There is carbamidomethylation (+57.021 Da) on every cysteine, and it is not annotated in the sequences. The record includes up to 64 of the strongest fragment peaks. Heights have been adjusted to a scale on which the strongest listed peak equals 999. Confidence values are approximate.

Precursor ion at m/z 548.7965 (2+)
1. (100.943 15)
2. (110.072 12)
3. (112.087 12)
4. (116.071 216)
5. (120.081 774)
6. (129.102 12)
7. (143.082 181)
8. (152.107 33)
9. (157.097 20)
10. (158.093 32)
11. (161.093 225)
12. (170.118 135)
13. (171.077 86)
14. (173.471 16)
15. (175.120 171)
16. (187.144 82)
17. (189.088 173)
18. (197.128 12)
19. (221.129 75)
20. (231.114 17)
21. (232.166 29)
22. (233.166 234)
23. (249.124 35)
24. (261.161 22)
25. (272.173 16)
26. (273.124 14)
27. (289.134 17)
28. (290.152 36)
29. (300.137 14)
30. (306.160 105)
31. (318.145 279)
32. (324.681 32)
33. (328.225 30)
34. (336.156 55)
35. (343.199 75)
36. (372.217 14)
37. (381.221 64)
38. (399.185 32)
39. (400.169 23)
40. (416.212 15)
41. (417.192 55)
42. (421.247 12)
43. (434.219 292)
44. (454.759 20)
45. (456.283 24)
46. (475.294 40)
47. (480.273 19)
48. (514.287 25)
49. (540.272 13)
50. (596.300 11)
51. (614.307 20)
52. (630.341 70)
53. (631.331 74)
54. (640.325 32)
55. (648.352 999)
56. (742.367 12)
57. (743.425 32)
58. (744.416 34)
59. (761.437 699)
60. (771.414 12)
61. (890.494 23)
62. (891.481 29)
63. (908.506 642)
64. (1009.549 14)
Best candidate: STFIK(hib)QMR
Match probability: 0.75
Runners-up: STFLK(hib)QMR 0.15
Precursor neutral mass: 1095.578 Da
Peak assignments (first sequence):
ion	m/z
immonium R-NH3	112.09
immonium F	120.08
y1-NH3	158.09
a2	161.09
b2-H2O	171.08
y1	175.12
b2	189.09
int(TF-CO)	221.13
int(TF-H2O)	231.11
int(FI-CO)	233.17
int(TF)	249.12
int(FI)	261.16
y2-NH3	289.13
y2	306.16
b3-H2O	318.15
y4^2+	324.68
int(IK(hib))	328.23
b3	336.16
int(K(hib)Q)	343.20
y5^2+	381.22
y3-H2O	416.21
y3-NH3	417.19
y3	434.22
y6^2+	454.76
int(IK(hib)Q)	456.28
int(FIK(hib))	475.29
y4-H2O	630.34
y4-NH3	631.33
y4	648.35
y5-NH3	744.42
y5	761.44
y6-NH3	891.48
y6	908.51
y7	1009.55

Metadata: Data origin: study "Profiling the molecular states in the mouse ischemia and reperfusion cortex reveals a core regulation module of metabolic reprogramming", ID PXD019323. Sample: Mus musculus. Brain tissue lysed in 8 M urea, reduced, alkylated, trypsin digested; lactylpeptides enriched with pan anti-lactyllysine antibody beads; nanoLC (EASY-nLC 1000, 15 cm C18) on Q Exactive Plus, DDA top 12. The protein sample was treated with trypsin for digestion. Measured on Q Exactive Plus (HCD).